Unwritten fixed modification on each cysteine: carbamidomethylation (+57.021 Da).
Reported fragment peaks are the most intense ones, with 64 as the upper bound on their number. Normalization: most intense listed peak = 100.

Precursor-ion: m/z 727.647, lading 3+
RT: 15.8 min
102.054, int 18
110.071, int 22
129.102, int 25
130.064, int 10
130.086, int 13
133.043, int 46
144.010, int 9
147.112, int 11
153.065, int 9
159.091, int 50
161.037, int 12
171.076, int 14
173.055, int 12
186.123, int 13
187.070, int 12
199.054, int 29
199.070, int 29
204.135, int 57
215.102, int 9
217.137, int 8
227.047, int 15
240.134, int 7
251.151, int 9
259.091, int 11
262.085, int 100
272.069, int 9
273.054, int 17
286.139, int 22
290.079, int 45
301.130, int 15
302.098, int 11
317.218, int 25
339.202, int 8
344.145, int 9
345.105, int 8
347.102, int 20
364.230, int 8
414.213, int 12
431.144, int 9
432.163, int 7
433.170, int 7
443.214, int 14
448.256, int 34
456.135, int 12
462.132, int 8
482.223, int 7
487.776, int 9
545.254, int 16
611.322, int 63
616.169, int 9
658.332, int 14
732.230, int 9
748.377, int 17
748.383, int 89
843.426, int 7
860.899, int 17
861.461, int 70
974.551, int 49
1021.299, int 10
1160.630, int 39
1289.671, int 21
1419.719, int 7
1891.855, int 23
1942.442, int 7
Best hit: CEGDGDEEEWLIHYMLGK
Chance of being right: 0.99
Modifications: only the fixed ones
Molecular formula: C94H137N23O33S2
Calculated monoisotopic mass: 2179.9191 Da
Matched intensity: 74%
Cleavages seen: 13 of 17
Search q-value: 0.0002
Precursor neutral mass: 2179.919 Da
Peak labels:
| m/z | ion |
|---|---|
| 147.112 | y1 |
| 204.135 | y2 |
| 317.218 | y3 |
| 448.256 | y4 |
| 611.322 | y5 |
| 748.383 | y6 |
| 861.461 | y7 |
| 974.551 | y8 |
| 487.776 | y8 2+ |
| 1160.630 | y9 |
| 1289.671 | y10 |
| 1891.855 | y16 |
| 290.079 | b2 |
| 347.102 | b3 |
| 462.132 | b4 |
| 1021.299 | b9 |
| 129.102 | y1-H2O |
| 130.086 | y1-NH3 |
| 186.123 | y2-H2O |
| 272.069 | b2-H2O |
| 616.169 | b6-H2O |
| 133.043 | a1 |
| 262.085 | a2 |
| 173.055 | int(GD) |
| 187.070 | int(EG) |
| 251.151 | int(IH) |
| 259.091 | int(EE) |
| 301.130 | int(HY) |
| 302.098 | int(EGD) |
| 345.105 | int(GDGD) |
| 414.213 | int(IHY) |
| 431.144 | int(GDEE) |
| 545.254 | int(IHYM) |
| 102.054 | imm E |
| 110.071 | imm H |
| 159.091 | imm W |

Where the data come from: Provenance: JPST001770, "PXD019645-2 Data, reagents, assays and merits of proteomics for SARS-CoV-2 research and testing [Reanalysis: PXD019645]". Peptides were produced with trypsin as the protease. The instrument used was Orbitrap Fusion Lumos.